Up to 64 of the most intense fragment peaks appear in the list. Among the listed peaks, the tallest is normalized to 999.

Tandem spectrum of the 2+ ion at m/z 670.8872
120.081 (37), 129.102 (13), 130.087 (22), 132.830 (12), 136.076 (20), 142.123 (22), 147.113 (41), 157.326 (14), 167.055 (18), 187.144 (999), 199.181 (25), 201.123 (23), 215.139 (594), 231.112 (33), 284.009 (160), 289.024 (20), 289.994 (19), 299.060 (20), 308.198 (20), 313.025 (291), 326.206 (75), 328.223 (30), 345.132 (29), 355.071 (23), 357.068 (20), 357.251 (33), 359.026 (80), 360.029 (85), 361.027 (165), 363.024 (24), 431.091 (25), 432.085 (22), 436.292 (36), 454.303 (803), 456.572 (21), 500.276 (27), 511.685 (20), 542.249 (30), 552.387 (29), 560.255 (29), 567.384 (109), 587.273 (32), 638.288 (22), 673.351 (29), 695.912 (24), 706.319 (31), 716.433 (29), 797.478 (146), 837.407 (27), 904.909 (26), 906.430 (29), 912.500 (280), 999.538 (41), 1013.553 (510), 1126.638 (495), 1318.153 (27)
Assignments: 187.144 = a2, 454.303 = y4, 215.139 = b2, 1013.553 = y9, 1126.638 = y10, 912.500 = y8, 797.478 = y7, 567.384 = y5, 147.113 = y1, 436.292 = y4-H2O, 357.251 = y3, 328.223 = b3, 130.087 = y1-NH3, 308.198 = int(LPP), 129.102 = y1-H2O
Peptide: TIITDTELPPLK (confidence 99%)
Modifications: none; Molecular formula: C61H105N13O20; Monoisotopic mass: 1339.7599 Da; Error: -0.0 ppm; Cleavages seen: 8 of 11; Observed mass: 1339.760 Da; Order not shown by the fragments: T1-I2, T6-E7, P10-L11

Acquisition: The sample under study is from Homo sapiens. Fragmentation = HCD.